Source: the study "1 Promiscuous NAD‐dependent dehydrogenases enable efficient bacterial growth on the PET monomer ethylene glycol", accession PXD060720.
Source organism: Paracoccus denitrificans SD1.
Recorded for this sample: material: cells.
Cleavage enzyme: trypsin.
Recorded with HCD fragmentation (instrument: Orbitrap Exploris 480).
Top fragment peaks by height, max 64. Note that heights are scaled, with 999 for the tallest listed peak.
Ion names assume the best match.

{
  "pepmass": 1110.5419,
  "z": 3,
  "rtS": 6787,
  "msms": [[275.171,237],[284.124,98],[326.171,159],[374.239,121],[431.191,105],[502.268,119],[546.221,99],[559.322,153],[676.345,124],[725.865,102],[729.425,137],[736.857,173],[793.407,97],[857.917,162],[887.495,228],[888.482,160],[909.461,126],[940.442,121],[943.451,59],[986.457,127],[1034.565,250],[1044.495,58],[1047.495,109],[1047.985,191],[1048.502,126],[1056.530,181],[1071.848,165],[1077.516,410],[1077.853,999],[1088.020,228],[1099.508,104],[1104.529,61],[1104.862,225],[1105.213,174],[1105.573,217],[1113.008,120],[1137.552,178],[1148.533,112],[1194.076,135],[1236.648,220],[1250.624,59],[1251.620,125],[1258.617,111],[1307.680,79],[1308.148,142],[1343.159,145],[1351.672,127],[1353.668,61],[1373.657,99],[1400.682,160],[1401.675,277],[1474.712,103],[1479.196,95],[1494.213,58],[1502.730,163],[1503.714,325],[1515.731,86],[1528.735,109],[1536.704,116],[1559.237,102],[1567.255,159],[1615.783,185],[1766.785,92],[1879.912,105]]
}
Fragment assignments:
275.171	y3
284.124	int(PEG)
326.171	b3
374.239	y4
431.191	int(PEGF)
546.221	int(PEGFD)
559.322	y6
676.345	y14^2+
725.865	b14^2+
729.425	y8
857.917	b16^2+
887.495	y10
940.442	y18^2+
943.451	b9
1034.565	y11
1044.495	y20^2+
1047.495	b19^2+
1056.530	b10
1077.516	y31^3+
1077.853	y31^3+ 13C
1088.020	y21^2+
1104.529	precursor-H2O^3+
1104.862	precursor-NH3^3+
1113.008	b20^2+
1137.552	y22^2+
1148.533	b21^2+
1194.076	y23^2+
1236.648	y13
1250.624	y24^2+
1343.159	y26^2+
1351.672	y14
1400.682	y27^2+
1494.213	y29-NH3^2+
1502.730	y29^2+
1567.255	y30^2+
1615.783	y16
1766.785	y17
1879.912	y18
Putative peptide: VPEGFDANLIVSHALETYDMAFGTGLGQVAGK with a sodium ion in place of a proton (+21.982 Da); the site is not settled
ID confidence: 90%
Species: Paracoccus denitrificans